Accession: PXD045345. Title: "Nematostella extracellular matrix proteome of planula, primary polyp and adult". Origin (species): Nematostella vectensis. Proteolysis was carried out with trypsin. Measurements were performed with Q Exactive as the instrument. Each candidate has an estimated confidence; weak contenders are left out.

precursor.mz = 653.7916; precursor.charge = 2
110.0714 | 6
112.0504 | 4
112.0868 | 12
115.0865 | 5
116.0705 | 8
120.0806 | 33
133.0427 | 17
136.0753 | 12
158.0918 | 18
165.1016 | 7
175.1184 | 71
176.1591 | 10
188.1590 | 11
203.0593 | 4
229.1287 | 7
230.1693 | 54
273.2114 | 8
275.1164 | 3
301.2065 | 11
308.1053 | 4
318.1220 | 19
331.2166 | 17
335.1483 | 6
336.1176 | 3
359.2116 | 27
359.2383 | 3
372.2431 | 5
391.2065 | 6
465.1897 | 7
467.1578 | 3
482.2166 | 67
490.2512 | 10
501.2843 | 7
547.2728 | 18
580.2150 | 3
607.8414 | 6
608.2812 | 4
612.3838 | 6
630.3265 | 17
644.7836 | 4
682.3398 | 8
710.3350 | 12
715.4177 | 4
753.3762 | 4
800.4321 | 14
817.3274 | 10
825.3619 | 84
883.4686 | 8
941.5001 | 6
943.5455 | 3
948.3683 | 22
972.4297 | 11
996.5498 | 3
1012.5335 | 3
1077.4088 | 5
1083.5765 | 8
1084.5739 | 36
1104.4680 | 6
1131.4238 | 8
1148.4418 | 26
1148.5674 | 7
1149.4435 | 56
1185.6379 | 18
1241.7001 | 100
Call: (tmt)-EMGYDFC(cam)R (prob. 0.99)
Elemental formula: C53[13C]4H84N13[15N]O17S2; Mass error: +0.1 ppm; Bond coverage: 7 of 7
Assigned peaks:
110.0714 | 6 [unknown]
112.0504 | 4 [unknown]
112.0868 | 12 [imm. R-NH3]
115.0865 | 5 [unknown]
116.0705 | 8 [unknown]
120.0806 | 33 [imm. F]
133.0427 | 17 [imm. C(cam)]
136.0753 | 12 [imm. Y]
158.0918 | 18 [y1-NH3]
165.1016 | 7 [unknown]
175.1184 | 71 [y1]
176.1591 | 10 [unknown]
188.1590 | 11 [unknown]
203.0593 | 4 [unknown]
229.1287 | 7 [unknown]
230.1693 | 54 [intact tag]
273.2114 | 8 [unknown]
275.1164 | 3 [unknown]
301.2065 | 11 [unknown]
308.1053 | 4 [int. FC(cam)]
318.1220 | 19 [y2-NH3]
331.2166 | 17 [a1]
335.1483 | 6 [y2]
336.1176 | 3 [int. GYD]
359.2116 | 27 [b1]
359.2383 | 3 [unknown]
372.2431 | 5 [unknown]
391.2065 | 6 [unknown]
465.1897 | 7 [y3-NH3]
467.1578 | 3 [int. MGYD]
482.2166 | 67 [y3]
490.2512 | 10 [b2]
501.2843 | 7 [unknown]
547.2728 | 18 [b3]
580.2150 | 3 [y4-NH3]
607.8414 | 6 [unknown]
608.2812 | 4 [unknown]
612.3838 | 6 [unknown]
630.3265 | 17 [unknown]
644.7836 | 4 [parent-H2O(2+)]
682.3398 | 8 [a4]
710.3350 | 12 [b4]
715.4177 | 4 [unknown]
753.3762 | 4 [unknown]
800.4321 | 14 [unknown]
817.3274 | 10 [y6]
825.3619 | 84 [b5]
883.4686 | 8 [unknown]
941.5001 | 6 [unknown]
943.5455 | 3 [unknown]
948.3683 | 22 [y7]
972.4297 | 11 [b6]
996.5498 | 3 [unknown]
1012.5335 | 3 [unknown]
1077.4088 | 5 [unknown]
1083.5765 | 8 [unknown]
1084.5739 | 36 [unknown]
1104.4680 | 6 [unknown]
1131.4238 | 8 [unknown]
1148.4418 | 26 [unknown]
1148.5674 | 7 [unknown]
1149.4435 | 56 [unknown]
1185.6379 | 18 [unknown]
1241.7001 | 100 [unknown]